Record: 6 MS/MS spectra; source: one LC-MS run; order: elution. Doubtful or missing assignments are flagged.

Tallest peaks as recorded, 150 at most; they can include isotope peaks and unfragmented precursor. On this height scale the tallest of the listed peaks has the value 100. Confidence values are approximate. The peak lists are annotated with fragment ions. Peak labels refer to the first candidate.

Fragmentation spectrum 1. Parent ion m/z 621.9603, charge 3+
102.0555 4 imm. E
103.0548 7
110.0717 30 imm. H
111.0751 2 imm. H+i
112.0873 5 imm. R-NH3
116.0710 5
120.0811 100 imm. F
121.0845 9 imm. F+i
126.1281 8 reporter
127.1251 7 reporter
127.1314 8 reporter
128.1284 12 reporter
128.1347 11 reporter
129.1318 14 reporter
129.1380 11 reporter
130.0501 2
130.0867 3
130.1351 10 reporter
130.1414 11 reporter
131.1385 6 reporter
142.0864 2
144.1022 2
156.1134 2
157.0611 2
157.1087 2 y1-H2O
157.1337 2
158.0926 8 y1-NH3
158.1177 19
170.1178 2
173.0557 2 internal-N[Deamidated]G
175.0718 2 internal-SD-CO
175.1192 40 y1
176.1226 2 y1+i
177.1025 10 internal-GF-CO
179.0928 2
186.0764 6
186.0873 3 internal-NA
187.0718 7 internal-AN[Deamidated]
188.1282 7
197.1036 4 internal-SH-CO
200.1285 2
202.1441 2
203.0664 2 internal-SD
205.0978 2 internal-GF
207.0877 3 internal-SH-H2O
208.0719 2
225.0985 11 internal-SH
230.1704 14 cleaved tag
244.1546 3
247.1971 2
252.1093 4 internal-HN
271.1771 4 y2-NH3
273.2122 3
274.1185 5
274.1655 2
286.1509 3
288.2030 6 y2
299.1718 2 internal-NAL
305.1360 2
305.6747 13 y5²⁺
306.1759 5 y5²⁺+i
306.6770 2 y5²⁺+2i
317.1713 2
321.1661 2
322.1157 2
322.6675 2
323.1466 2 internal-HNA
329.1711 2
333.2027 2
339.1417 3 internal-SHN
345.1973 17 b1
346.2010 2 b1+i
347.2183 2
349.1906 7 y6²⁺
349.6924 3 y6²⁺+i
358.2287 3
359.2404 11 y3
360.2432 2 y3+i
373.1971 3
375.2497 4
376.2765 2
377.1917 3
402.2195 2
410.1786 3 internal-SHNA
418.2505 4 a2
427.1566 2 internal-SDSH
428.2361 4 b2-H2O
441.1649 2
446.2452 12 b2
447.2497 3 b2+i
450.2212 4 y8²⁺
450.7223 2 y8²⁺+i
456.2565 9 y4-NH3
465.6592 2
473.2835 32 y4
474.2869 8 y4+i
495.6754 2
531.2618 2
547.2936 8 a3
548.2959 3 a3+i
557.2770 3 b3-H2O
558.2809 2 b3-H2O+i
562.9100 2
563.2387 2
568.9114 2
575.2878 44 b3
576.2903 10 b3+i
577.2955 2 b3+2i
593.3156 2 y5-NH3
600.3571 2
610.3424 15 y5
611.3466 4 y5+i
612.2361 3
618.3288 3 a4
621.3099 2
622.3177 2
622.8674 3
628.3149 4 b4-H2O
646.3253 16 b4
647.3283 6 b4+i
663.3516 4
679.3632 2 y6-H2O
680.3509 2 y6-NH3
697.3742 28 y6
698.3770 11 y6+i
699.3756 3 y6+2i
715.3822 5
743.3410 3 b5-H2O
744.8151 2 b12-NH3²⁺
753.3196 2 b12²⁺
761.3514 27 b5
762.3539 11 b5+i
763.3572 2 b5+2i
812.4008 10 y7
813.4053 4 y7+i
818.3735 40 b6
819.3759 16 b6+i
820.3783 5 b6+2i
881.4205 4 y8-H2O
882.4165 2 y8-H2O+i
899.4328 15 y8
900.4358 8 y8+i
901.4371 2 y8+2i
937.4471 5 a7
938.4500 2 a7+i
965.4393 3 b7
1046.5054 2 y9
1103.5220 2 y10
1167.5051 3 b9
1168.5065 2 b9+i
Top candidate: [TMT6plex]-DTEAN[Deamidated]GFSDSHNALR
Estimated confidence: 0.99
Alternatives: nothing close

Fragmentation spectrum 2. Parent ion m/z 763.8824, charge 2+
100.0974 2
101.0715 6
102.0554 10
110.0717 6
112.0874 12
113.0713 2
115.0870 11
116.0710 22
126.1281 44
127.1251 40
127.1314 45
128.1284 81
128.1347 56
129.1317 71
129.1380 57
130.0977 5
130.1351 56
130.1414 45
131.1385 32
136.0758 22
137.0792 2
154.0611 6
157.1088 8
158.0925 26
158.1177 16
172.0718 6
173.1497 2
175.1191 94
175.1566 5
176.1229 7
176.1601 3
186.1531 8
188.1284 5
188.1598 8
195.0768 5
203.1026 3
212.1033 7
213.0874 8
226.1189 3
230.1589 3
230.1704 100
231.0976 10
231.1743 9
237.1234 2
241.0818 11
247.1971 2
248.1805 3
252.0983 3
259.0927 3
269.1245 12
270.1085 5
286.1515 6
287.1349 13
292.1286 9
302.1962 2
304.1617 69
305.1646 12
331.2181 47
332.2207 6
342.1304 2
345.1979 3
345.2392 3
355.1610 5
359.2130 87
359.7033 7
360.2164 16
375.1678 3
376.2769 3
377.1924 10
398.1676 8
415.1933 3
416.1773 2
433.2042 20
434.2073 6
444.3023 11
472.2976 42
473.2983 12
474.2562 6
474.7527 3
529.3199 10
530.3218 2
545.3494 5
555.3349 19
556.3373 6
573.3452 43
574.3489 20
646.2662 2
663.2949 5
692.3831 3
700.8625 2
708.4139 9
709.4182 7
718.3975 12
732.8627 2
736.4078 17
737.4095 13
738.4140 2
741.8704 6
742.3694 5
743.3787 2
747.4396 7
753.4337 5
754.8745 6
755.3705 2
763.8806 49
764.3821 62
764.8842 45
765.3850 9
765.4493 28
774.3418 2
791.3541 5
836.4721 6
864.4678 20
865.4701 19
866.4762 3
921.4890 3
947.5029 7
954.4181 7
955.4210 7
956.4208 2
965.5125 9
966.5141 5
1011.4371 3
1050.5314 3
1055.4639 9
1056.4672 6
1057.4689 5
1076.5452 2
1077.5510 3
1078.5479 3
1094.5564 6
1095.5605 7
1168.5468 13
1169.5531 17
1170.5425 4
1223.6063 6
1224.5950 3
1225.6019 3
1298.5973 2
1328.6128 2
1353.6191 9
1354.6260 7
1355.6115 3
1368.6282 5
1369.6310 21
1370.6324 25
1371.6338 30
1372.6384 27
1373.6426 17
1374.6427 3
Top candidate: none found

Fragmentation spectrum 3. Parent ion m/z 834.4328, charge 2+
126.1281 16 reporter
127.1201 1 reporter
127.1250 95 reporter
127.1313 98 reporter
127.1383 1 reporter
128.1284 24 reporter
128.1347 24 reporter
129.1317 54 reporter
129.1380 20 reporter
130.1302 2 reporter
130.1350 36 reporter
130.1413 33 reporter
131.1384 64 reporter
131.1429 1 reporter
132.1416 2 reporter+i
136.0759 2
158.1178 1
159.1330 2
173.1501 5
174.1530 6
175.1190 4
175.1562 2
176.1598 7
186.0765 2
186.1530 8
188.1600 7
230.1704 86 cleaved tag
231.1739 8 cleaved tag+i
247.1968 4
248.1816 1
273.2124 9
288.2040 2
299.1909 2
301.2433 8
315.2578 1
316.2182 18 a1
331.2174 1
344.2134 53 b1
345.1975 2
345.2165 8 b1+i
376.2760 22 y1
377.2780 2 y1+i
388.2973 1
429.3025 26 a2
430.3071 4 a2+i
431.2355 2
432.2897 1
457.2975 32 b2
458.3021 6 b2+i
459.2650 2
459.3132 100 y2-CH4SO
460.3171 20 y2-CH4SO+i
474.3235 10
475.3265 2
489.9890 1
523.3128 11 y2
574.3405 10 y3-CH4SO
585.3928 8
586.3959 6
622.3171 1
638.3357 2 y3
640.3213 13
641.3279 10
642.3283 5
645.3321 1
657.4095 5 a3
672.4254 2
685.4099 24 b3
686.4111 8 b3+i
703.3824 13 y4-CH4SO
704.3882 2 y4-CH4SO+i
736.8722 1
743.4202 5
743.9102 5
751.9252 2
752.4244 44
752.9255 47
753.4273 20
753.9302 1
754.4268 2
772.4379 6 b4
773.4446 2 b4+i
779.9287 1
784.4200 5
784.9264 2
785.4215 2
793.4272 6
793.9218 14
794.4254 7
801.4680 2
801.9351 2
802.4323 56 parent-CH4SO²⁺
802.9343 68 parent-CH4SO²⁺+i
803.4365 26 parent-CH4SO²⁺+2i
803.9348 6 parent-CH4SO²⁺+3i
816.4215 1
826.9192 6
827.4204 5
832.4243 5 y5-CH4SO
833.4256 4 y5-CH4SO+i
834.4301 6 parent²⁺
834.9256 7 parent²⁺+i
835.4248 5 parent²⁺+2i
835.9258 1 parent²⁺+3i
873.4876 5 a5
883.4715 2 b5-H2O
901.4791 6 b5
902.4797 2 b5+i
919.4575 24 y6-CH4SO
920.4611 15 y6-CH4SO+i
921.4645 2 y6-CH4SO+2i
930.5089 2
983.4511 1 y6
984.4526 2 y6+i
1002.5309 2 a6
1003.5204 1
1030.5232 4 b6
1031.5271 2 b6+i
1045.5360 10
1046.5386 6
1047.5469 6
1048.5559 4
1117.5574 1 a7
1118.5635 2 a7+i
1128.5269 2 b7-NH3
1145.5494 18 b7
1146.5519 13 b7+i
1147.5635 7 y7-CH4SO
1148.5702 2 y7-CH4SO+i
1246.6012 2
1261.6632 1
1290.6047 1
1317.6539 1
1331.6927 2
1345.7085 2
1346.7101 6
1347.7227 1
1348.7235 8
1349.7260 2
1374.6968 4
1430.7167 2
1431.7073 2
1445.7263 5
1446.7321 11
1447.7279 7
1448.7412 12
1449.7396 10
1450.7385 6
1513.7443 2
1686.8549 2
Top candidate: [TMT6plex]-NLK[Succinyl]SEEDM[Oxidation]K[TMT6plex]
Estimated confidence: 0.90
Alternatives: nothing close

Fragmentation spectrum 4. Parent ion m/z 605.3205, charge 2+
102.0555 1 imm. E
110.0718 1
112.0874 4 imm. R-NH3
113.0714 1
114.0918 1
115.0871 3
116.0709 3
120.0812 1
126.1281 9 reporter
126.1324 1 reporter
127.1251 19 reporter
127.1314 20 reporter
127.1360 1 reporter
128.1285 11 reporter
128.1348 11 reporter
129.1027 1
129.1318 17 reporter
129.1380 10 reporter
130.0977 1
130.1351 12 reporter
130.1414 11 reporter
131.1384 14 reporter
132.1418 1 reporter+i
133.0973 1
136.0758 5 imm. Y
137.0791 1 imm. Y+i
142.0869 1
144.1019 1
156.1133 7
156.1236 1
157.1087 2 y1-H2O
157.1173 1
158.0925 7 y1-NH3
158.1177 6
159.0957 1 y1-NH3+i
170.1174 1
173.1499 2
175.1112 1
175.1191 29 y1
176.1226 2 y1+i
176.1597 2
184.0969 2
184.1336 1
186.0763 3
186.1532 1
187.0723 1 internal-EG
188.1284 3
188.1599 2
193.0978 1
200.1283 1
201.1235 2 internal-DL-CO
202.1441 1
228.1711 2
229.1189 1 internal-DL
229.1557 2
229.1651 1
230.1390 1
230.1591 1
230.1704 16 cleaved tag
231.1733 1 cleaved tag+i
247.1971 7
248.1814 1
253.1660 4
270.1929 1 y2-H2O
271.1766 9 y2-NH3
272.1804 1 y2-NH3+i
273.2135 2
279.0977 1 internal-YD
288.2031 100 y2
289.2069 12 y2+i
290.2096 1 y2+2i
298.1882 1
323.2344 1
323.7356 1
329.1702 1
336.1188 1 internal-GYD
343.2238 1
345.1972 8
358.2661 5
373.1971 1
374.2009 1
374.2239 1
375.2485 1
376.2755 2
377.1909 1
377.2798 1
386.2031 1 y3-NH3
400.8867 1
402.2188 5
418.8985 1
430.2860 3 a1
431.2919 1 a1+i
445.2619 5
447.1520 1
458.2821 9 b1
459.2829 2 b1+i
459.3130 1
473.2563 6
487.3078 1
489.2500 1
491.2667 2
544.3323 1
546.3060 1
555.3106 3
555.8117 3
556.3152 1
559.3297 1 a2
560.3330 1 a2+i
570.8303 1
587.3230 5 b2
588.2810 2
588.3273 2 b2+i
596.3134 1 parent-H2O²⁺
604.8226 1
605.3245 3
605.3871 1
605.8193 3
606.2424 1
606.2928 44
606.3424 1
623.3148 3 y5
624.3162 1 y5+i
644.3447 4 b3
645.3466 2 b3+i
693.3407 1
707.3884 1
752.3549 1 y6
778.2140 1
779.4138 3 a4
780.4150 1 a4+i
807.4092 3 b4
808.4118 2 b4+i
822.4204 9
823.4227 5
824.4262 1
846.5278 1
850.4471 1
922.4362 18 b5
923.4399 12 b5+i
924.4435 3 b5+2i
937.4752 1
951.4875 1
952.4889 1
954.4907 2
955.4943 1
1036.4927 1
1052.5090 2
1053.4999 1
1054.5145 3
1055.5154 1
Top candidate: [TMT6plex]-K[Succinyl]EGYDLR
Estimated confidence: 0.90
Alternatives: nothing close

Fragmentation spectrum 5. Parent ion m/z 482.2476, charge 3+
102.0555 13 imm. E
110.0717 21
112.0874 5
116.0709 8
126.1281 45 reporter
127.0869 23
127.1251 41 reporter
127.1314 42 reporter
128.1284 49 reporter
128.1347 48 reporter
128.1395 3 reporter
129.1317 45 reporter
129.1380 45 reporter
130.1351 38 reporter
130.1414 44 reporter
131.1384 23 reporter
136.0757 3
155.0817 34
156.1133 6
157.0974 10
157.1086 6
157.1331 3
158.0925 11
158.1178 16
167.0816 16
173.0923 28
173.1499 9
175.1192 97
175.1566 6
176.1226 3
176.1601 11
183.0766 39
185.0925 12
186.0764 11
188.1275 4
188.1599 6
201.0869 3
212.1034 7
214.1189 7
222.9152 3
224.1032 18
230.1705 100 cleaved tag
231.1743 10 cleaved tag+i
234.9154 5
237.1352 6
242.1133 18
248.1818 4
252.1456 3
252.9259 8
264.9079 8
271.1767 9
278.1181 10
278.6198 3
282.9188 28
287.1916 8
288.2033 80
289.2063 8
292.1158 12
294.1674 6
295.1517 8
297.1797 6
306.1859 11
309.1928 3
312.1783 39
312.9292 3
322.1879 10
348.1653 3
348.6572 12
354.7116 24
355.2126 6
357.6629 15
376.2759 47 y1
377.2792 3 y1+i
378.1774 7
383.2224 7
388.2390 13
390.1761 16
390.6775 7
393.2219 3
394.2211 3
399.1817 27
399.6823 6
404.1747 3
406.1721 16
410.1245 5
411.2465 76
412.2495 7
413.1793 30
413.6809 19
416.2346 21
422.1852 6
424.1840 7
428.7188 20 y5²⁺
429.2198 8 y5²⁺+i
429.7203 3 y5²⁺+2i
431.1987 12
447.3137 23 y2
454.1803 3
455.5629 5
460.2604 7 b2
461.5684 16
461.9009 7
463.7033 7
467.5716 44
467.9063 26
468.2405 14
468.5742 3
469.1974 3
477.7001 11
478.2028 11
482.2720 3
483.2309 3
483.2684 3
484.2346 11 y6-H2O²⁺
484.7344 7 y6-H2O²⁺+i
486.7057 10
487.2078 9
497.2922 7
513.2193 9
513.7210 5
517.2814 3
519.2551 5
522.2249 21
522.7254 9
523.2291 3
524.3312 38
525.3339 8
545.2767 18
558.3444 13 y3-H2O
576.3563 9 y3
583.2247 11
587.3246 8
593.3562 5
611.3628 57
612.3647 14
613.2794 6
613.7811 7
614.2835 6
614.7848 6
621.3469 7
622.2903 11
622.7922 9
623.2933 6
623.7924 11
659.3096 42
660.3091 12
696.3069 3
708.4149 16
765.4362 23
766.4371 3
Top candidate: [TMT6plex]-TEELEEAK[TMT6plex] plus a calcium ion in place of two protons (+37.947 Da), site not determined
Estimated confidence: 0.40
Alternatives: nothing close

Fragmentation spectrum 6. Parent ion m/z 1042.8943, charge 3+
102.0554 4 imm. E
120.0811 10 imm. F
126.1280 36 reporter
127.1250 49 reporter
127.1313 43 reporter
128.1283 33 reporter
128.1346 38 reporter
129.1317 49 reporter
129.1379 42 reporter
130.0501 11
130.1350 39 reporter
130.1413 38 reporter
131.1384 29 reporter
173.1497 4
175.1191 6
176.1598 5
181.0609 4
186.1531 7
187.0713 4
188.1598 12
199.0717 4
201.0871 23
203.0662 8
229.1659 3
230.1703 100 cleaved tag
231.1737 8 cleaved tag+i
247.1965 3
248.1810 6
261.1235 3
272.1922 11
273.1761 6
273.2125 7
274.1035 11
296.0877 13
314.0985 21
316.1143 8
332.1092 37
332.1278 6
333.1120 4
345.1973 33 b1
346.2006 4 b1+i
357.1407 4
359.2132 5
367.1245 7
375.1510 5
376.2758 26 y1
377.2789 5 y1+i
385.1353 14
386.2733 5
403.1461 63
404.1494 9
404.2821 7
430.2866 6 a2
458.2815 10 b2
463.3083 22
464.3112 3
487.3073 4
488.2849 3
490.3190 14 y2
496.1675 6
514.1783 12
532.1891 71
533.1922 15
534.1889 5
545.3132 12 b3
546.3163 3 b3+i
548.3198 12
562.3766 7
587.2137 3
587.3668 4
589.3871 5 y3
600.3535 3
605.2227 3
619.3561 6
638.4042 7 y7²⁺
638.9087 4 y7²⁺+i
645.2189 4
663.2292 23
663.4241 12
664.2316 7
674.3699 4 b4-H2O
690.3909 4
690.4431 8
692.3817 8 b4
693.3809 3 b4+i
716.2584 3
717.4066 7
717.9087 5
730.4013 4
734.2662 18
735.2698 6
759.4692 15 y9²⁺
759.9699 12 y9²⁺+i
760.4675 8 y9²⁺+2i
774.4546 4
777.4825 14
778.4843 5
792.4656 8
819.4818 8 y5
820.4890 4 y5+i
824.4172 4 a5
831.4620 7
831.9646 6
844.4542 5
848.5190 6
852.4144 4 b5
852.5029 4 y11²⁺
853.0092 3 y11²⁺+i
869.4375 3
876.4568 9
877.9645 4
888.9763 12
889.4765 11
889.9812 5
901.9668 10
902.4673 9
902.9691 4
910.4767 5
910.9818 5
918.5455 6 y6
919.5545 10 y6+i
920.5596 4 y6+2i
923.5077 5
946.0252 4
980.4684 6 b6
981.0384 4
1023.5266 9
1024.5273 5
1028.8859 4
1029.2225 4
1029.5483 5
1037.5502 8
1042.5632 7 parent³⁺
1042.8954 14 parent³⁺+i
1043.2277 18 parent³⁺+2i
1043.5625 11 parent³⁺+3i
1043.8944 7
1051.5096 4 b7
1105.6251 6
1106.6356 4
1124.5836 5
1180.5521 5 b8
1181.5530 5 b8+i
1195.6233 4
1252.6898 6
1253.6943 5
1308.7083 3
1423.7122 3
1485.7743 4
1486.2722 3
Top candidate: [TMT6plex]-DLSFC[Carbamidomethyl]QAELEADLEK[TMT6plex]VETVNK[TMT6plex] with an M+1 precursor
Estimated confidence: 0.99
Alternatives: nothing close

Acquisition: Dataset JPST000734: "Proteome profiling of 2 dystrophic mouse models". Sample origin: Mus musculus. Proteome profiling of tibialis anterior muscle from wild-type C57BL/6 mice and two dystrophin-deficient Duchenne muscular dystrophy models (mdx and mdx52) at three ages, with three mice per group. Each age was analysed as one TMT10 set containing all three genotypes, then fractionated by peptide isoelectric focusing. The sample: strain: C57BL/6 background; material: tibialis anterior muscle; health: mixed: healthy and Duchenne muscular dystrophy models; multiplexed genotypes: wild type, mdx, mdx52 (3 mice each); fraction: IEF fraction 22. Proteins were digested with trypsin. Which instrument and fragmentation? Q Exactive and HCD.